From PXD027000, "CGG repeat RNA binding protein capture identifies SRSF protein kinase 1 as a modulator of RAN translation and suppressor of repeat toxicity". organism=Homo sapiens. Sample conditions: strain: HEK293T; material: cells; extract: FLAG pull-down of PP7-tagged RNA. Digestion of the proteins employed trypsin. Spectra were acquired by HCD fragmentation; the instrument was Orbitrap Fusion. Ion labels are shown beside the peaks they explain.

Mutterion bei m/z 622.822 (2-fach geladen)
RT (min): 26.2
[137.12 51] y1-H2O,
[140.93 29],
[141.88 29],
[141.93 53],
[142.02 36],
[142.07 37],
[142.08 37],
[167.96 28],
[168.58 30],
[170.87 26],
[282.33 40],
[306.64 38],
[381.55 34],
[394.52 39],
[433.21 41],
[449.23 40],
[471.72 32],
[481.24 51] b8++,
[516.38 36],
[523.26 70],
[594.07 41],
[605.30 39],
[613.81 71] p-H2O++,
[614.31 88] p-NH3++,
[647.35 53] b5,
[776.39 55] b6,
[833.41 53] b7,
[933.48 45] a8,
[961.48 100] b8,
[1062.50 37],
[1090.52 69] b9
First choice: HR(+10)LTEEGQEK(+8) (confidence 98%)
Modified residues: a heavy SILAC label on R2 and a heavy SILAC label on K10
Theoretical neutral mass: 1243.6276 Da
Intensity explained: 45%
Bonds covered: 5 of 9
Species: Homo sapiens